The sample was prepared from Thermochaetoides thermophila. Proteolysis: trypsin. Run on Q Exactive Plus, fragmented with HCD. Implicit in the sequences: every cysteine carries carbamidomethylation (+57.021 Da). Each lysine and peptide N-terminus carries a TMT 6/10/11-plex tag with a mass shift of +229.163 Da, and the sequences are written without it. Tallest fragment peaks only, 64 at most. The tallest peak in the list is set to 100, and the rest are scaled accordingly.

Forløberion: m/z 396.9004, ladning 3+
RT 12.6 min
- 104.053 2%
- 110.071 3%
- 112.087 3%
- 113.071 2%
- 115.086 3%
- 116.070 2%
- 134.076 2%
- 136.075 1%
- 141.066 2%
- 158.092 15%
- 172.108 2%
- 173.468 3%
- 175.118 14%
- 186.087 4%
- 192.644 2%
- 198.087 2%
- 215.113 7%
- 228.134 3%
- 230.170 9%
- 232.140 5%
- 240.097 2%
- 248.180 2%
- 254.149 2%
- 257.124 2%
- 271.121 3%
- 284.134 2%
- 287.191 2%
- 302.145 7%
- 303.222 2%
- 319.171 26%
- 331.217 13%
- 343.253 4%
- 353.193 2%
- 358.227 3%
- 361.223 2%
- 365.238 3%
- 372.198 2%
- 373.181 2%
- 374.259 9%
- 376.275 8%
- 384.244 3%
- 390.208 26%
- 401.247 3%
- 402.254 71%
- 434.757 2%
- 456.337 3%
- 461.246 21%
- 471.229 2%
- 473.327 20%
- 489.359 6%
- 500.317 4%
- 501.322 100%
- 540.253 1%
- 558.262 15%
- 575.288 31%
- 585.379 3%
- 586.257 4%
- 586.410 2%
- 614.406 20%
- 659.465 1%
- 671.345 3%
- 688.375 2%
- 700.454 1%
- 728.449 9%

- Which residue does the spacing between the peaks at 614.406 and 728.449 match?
  A difference of 114.043 is observed; it matches asparagine (N), residue mass 114.043.

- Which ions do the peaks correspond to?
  {"y1 +R": 175.118, "y2 +G": 232.140, "y3 +S": 319.171, "y4 +A": 390.208, "y5 +A": 461.246, "y6 +N": 575.288, "y7 +I": 688.375, "b1 +T": 331.217, "b2 +A": 402.254, "b3 +V": 501.322, "b4 +I": 614.406, "b5 +N": 728.449, "y1-17": 158.092, "y2-17": 215.113, "y3-17": 302.145, "y4-18": 372.198, "y4-17": 373.181, "y6-17": 558.262, "y7-17": 671.345, "b2-18": 384.244, "a1": 303.222, "a2": 374.259, "a3": 473.327, "a4": 586.410, "a5": 700.454, "int NA": 186.087, "int IN": 228.134, "int NAA": 257.124, "Imm-R-17": 112.087, "whole tag": 230.170}

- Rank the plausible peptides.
  TAVINAASGR 0.99

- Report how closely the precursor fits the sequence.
  Referenced to the computed m/z of 396.9015, the error is -2.6 ppm.

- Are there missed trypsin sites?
  Count: 0.

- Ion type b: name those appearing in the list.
  b1, b2, b3, b4 and b5.

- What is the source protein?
  Maltose/maltodextrin-binding periplasmic protein (malE, P0AEX9, Escherichia coli), residues 371 to 380.